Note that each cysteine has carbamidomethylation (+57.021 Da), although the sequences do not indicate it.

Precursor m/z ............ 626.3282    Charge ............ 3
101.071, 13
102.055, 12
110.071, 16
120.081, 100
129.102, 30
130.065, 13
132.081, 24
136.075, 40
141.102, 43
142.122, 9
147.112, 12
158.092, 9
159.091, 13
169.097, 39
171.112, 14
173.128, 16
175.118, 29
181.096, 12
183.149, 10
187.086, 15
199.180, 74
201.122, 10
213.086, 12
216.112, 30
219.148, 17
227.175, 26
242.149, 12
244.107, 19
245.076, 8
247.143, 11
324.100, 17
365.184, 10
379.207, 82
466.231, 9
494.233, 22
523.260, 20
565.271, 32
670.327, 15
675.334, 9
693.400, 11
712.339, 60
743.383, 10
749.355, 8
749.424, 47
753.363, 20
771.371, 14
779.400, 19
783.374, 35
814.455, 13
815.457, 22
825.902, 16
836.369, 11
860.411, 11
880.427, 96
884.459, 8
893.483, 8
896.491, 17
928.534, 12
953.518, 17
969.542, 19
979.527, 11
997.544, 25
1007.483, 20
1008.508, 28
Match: ILPRGPDFTPAFADFGR
Match confidence: 99%
Mods: none
Elemental formula: C88H129N23O23
Intensity explained: 57%
Cleavages seen: 10 of 16
Species: Homo sapiens
Stretches of unproven order: P3-D7, F15-G16
Marked peaks:
ion	m/z
imm F	120.081
int PA-CO	141.102
y1-NH3	158.092
int PA	169.097
y1	175.118
a2	199.180
int PD	213.086
b2	227.175
y3	379.207
y4	494.233
int PRGPD	523.260
y5	565.271
int PRGPDF	670.327
y6	712.339
b7	749.424
y7	783.374
y15++	825.902
y8	880.427
b8	896.491
a9	969.542
b9-H2O	979.527
b9	997.544

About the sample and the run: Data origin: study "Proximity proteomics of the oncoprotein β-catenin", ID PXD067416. The sample is from Homo sapiens. Recorded for this sample: strain: HEK293T; material: cells, streptavidin pull-down of biotinylated proteins; treatment: biotin; dose: 500 µM biotin; time: 3 h biotin labelling; medium: DMEM with 10% fetal bovine serum. Protein digestion was performed with trypsin. Spectra were acquired by HCD fragmentation; the instrument was LTQ Orbitrap Velos.